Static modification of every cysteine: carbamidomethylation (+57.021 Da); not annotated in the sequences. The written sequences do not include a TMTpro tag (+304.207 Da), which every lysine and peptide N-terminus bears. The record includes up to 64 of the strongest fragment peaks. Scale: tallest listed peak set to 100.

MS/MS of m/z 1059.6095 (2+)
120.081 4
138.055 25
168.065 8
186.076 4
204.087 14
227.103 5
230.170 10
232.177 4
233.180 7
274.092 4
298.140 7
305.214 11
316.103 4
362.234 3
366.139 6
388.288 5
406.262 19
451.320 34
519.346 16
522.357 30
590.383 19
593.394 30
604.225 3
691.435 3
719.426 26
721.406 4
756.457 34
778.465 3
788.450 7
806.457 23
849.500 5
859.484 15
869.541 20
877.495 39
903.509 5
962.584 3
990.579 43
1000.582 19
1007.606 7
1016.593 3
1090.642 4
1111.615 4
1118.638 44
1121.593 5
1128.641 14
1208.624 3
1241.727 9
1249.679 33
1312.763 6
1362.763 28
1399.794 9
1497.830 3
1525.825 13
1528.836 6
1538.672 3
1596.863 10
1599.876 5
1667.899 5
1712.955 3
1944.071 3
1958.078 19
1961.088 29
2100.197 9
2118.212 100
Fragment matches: 451.320 y1 +K, 522.357 y2 +A, 593.394 y3 +A, 756.457 y4 +Y, 869.541 y5 +L, 1000.582 y6 +M, 1128.641 y7 +Q, 1241.727 y8 +L, 1312.763 y9 +A, 1399.794 y10 +S, 1528.836 y11 +E, 1599.876 y12 +A, 1712.955 y13 +L, 406.262 b1 +T, 519.346 b2 +L, 590.383 b3 +A, 719.426 b4 +E, 806.457 b5 +S, 877.495 b6 +A, 990.579 b7 +L, 1118.638 b8 +Q, 1249.679 b9 +M, 1362.763 b10 +L, 1525.825 b11 +Y, 1596.863 b12 +A, 1667.899 b13 +A, 1111.615 y7-17, 788.450 b5-18, 859.484 b6-18, 691.435 a4, 778.465 a5, 849.500 a6, 962.584 a7, 1090.642 a8, 1497.830 a11, 2118.212 parent, 305.214 tag ion
Suggested sequence: TLAESALQMLYAAK
ID confidence: 99%
PTMs: only the fixed ones
Mass error: -0.3 ppm
Explained intensity: 78%
Cleavages seen: 13 of 13
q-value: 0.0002
Order taken from the database: none

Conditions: Derived from Rattus norvegicus. Conditions of this sample: material: hippocampus; time: aged (70 weeks old at start); tmt mix: ethanol gavage and water gavage rats; fraction: 22. The proteins underwent trypsin digestion. Instrument: Q Exactive HF.